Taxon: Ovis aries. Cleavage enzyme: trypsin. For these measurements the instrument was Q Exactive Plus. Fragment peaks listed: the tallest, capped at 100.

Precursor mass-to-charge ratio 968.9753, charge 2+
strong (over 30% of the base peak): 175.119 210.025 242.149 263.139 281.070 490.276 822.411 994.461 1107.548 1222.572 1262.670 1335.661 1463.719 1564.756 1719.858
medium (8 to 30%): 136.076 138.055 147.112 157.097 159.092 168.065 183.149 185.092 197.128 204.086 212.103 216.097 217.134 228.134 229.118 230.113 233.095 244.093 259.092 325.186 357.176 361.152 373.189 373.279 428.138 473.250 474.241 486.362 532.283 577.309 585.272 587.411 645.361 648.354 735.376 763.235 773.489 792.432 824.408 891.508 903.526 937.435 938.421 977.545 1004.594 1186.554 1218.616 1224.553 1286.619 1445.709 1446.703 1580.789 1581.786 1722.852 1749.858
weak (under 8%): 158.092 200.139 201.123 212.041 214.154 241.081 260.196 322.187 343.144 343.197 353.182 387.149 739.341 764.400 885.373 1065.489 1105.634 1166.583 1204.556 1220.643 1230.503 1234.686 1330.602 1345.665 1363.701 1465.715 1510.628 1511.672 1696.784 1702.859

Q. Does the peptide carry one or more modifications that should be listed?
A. No, none to report.

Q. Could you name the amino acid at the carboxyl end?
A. Arginine, written R.

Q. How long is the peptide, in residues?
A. 19 residues in total.

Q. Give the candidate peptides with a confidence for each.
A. {"GALMTQIDLGDSSASPAFR": "near certain"}

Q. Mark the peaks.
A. 157.097 (internal SP-CO); 158.092 (y1-NH3); 175.119 (y1); 185.092 (internal SP); 201.123 (internal ID-CO); 212.103 (internal TQ-H2O); 214.154 (a3); 229.118 (internal ID); 230.113 (internal TQ); 233.095 (internal MT); 242.149 (b3); 322.187 (y2); 325.186 (internal TQI-H2O); 343.144 (internal MTQ-H2O); 343.197 (internal TQI); 357.176 (internal QID); 361.152 (internal MTQ); 373.189 (b4); 473.250 (y4-NH3); 474.241 (b5); 490.276 (y4); 577.309 (y5); 585.272 (b6-NH3); 648.354 (y6); 735.376 (y7); 822.411 (y8); 937.435 (y9); 994.461 (y10); 1107.548 (y11); 1204.556 (y12-H2O); 1222.572 (y12); 1335.661 (y13); 1445.709 (y14-H2O); 1446.703 (y14-NH3); 1463.719 (y14); 1564.756 (y15)

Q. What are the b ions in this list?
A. b3, b4 and b5.

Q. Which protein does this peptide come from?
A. Arf-GAP with coiled-coil, ANK repeat and PH domain-containing protein (JEQ12_003102, A0A836CY73), residues 269 to 287 (other genes whose proteins hold it: 1).